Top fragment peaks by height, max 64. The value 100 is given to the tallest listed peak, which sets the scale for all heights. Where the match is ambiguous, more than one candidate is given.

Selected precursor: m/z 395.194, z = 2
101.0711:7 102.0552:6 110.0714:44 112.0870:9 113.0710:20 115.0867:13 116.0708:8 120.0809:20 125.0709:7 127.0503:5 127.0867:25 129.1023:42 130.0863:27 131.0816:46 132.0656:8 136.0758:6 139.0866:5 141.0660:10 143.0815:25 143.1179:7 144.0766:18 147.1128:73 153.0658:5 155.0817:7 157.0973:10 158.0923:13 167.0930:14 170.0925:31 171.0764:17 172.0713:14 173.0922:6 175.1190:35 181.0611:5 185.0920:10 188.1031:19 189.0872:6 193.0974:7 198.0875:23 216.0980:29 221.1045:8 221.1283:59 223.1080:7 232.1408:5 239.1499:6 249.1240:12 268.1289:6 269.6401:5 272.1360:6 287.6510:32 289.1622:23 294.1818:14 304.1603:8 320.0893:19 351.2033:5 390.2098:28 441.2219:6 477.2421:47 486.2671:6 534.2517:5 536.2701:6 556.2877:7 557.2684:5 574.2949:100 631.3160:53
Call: (+57.02)-TGPSTGGR (confidence 85%) or other (confidence 15%)
Chemical formula: C30H52N12O13; Theoretical neutral mass: 788.3777 Da; Protein's organism: Homo sapiens; Observed mass: 788.373 Da; Residues the ladder does not order: none
Fragment matches: 175.1190 = y1 +R | 232.1408 = y2 +G | 289.1622 = y3 +G | 390.2098 = y4 +T | 477.2421 = y5 +S | 574.2949 = y6 +P | 287.6510 = y6²⁺ | 631.3160 = y7 +G | 216.0980 = b2 +(+57.02)-TG | 158.0923 = y1-NH3 | 272.1360 = y3-NH3 | 556.2877 = y6-H2O | 557.2684 = y6-NH3 | 198.0875 = b2-H2O | 131.0816 = a1 | 188.1031 = a2 | 127.0867 = internal GP-CO | 155.0817 = internal GP | 157.0973 = internal PS-CO | 171.0764 = internal ST-H2O | 185.0920 = internal PS | 189.0872 = internal ST | 112.0870 = imm. R-NH3

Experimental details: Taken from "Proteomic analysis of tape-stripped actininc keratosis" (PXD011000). The sample analysed here came from Homo sapiens. Conditions of this sample: material: skin stratum corneum (tape strip); clinical group: actinic keratosis lesion. The protease here was trypsin. Recorded with HCD fragmentation (instrument: Q Exactive).